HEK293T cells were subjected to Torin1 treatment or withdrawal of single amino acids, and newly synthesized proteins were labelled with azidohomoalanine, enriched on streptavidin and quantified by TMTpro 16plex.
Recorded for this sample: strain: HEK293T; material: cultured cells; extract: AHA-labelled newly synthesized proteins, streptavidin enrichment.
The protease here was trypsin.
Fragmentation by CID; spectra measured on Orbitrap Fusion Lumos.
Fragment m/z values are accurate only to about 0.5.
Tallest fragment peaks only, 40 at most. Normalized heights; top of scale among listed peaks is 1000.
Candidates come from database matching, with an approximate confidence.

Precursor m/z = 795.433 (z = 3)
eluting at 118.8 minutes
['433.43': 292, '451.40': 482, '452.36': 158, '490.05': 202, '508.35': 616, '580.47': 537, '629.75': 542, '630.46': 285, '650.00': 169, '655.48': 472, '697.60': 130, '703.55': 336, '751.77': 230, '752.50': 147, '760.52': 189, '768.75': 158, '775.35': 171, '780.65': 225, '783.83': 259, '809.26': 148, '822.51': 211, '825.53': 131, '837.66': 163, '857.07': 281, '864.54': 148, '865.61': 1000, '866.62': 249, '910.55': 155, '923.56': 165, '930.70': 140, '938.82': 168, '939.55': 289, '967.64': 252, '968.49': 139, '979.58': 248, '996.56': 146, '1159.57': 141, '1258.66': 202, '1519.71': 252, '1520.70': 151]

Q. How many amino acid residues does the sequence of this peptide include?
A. 16 residues long.

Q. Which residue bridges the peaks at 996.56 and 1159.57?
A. Peak-to-peak difference 163.01; matches tyrosine (Y), residue mass 163.06.

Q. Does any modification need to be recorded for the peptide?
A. Yes. To report: a TMTpro tag on the N-terminus and a TMTpro tag on K16.

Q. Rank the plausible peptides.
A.
1. [TMTpro]-ESGMSSLYVFNPIFGK[TMTpro] | 0.99

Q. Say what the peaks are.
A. 865.61 [y(5)] | 508.35 [y(2)] | 629.75 [b(9)++] | 580.47 [b(8)++] | 451.40 [y(1)] | 655.48 [y(3)] | 703.55 [b(10)++] | 433.43 [y(5)++ or y(1)-H2O] | 1519.71 [b(11)] | 866.62 [y(5) isotope] | 979.58 [y(6)] | 751.77 [y(10)++ or b(11)-H2O++] | 1258.66 [b(9)] | 760.52 [b(11)++] | 938.82 [b(14)++] | 923.56 [y(14)-H2O++] | 452.36 [y(1) isotope] | 1520.70 [b(11) isotope] | 809.26 [b(12)++] | 996.56 [b(7)] | 1159.57 [b(8)]

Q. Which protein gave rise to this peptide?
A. ER membrane protein complex subunit 1 (EMC1, Q8N766), residues 595 to 610.

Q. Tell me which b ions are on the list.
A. b7, b8, b9, b10, b11, b12 and b14.

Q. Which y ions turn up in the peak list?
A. y1, y2, y3, y5 and y6.

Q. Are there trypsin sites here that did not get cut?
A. The peptide contains none.